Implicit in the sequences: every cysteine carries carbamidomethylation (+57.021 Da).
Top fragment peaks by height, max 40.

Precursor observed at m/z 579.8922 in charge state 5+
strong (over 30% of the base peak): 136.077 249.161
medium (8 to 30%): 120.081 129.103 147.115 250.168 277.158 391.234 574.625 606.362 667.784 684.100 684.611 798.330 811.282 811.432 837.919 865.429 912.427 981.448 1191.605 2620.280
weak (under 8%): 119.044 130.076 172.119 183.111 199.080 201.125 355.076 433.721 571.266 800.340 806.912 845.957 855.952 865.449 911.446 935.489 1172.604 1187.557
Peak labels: Imm-F 120.081; y1-H2O 129.103; Imm-Y 136.077; y1 147.115; LS internal 201.125; a2 249.161; b2 277.158; y3 391.234; y5 606.362; y15 2+ 811.432; y16-H2O 2+ 845.957; y8 865.449; y26 3+ 911.446; y11-H2O 1172.604; b11 1187.557
Best hit: YLNTEHAGGMLSFGVKPIDSGDKSPFK
Probability: 0.90
Alternatives: none
PTMs: none; Formula: C130H199N33O40S; Precursor mass error: -0.9 ppm; Explained intensity: 55%; Bond coverage: 8 of 26; Measured neutral mass: 2894.425 Da; Residues whose order the peaks leave open: N3-L11, F13-D19, S20-D22, K23-S24, P25-F26

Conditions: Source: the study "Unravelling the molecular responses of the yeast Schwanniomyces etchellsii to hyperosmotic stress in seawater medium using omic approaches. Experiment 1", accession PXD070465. Sample details: organism: Schwanniomyces etchellsii; strain: CECT 11406; material: yeast cells. Digestion was done with trypsin. Measurements were performed with TripleTOF 6600+ as the instrument.